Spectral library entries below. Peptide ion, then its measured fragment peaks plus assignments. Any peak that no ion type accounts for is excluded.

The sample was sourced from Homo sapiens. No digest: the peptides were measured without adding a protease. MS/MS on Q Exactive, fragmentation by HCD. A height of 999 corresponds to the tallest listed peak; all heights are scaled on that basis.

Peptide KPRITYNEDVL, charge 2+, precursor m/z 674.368
187.108 75 DV-CO internal
215.103 51 DV internal
226.155 18 b(2)
231.170 101 y(2)
244.093 28 NE internal
245.077 32 ED internal
344.145 18 EDV internal
359.120 36 NED internal
428.737 28 b(7)-NH3^2
437.251 59 b(7)^2
493.260 24 b(8)-NH3^2
495.338 16 b(4)
501.772 103 b(8)^2
550.280 50 b(9)-H2O^2
550.774 204 b(9)-NH3^2
559.285 999 b(9)^2
596.387 26 b(5)
599.815 28 b(10)-H2O^2
600.311 57 b(10)-NH3^2
608.819 248 b(10)^2
609.321 287 b(10)^2+i
665.364 41 p-H2O^2
665.862 58 p-H2O^2+i
759.451 53 b(6)
873.493 60 b(7)
1002.536 67 b(8)
1099.549 15 b(9)-H2O
1100.540 49 b(9)-NH3
1117.562 454 b(9)
1216.630 47 b(10)
1217.635 51 b(10)+i
1219.631 40 y(10)
1220.630 41 y(10)+i
Assignment confidence: confident

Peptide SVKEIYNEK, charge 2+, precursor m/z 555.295
129.102 999 y(1)-H2O
130.086 61 y(1)-NH3
136.075 131 imm Y
147.113 106 y(1)
159.113 526 a(2)
187.108 108 b(2)
228.171 22 VK internal
258.145 63 y(2)-H2O
276.155 41 y(2)
278.112 18 YN internal
315.202 18 b(3)
373.171 25 y(3)-NH3
390.198 74 y(3)
407.156 17 YNE internal
426.235 22 b(4)-H2O
444.245 80 b(4)
453.732 112 y(7)-NH3^2
462.245 356 y(7)^2
511.779 37 y(8)^2
534.293 24 KEIY internal
536.234 19 y(4)-NH3
546.289 28 p-H2O^2
553.261 134 y(4)
557.329 29 b(5)
666.345 170 y(5)
720.392 18 b(6)
777.377 78 y(6)-H2O
795.388 357 y(6)
906.461 26 y(7)-NH3
923.482 298 y(7)
Assignment confidence: confident